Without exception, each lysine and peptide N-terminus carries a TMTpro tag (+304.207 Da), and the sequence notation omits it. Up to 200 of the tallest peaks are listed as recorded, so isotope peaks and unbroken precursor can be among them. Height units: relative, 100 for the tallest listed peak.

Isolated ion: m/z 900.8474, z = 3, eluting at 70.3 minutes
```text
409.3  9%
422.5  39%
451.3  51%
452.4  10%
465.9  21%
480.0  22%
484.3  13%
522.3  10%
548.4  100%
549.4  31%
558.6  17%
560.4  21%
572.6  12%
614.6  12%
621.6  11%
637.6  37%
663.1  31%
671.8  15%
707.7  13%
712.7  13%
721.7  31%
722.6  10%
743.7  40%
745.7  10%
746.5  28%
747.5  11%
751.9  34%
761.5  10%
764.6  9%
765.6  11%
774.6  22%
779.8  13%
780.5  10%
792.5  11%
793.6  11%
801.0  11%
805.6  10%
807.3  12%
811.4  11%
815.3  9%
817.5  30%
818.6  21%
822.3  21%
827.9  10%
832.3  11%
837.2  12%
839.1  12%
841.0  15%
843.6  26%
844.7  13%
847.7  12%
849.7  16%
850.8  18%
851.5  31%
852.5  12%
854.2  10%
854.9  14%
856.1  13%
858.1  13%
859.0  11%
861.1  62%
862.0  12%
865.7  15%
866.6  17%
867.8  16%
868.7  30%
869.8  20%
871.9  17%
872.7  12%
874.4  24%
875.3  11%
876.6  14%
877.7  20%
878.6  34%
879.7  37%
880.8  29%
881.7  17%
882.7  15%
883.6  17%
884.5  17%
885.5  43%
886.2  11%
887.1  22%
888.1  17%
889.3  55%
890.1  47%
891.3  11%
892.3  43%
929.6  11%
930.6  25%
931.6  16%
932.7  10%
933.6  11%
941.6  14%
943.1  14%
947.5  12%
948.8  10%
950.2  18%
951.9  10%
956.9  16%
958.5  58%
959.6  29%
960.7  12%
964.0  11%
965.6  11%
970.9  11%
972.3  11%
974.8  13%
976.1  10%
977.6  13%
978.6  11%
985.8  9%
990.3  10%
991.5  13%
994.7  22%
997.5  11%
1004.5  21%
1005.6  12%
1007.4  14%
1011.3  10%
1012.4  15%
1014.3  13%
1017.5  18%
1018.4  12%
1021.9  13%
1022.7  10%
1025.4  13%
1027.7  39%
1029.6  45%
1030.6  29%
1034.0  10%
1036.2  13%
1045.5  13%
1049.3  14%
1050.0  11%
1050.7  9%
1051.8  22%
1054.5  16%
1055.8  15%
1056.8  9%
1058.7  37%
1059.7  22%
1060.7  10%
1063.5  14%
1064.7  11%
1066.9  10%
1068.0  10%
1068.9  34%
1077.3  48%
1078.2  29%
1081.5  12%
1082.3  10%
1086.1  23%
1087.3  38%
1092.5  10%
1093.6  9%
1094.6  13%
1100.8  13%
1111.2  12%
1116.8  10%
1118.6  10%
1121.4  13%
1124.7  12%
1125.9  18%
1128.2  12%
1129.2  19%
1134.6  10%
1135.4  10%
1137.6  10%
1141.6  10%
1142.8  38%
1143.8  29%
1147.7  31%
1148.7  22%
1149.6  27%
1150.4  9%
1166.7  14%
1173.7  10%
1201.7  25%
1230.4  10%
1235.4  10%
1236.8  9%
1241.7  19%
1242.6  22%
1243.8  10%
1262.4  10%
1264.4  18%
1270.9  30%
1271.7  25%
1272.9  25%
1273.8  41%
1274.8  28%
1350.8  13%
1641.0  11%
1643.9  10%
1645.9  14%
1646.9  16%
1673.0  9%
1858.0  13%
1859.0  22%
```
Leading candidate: AALWALQGGTSVVIAN[Deamidated]GTHPK - probable, 95%
Modifications: deamidation on N16; Formula: C110[13C]14H200N28[15N]4O34; Precursor mass error: -1.9 ppm; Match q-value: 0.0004; Precursor neutral mass: 2699.520 Da; Stretches of unproven order: A1-L3, G9-T10, S11-V12, G17-H19
Fragment ions: 422.5 (y5(2+)), 451.3 (y1), 452.4 (y1 iso1), 548.4 (y2), 549.4 (y2 iso1), 560.4 (b3), 637.6 (b10(2+)), 721.7 (b12-H2O(2+)), 746.5 (b4), 747.5 (b4 iso1), 793.6 (y13(2+)), 817.5 (b5), 818.6 (b5 iso1), 843.6 (y5), 844.7 (y5 iso1), 929.6 (b16(2+)), 930.6 (b6), 931.6 (b6 iso1), 958.5 (y6), 959.6 (y6 iso1), 1029.6 (y7), 1030.6 (y7 iso1), 1058.7 (b7), 1059.7 (b7 iso1), 1077.3 (b19(2+)), 1124.7 (y8-H2O), 1125.9 (b20(2+)), 1142.8 (y8), 1143.8 (y8 iso1), 1241.7 (y9), 1273.8 (b10), 1274.8 (b10 iso1), 1858.0 (b16)

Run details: Species sampled: Homo sapiens. The sample: strain: HEK293T; material: cultured cells; extract: AHA-labelled newly synthesized proteins, streptavidin enrichment. Protease: trypsin. Mass spectrometer: Orbitrap Fusion Lumos. Fragmentation method: CID. Fragment tolerance: 0.5 m/z.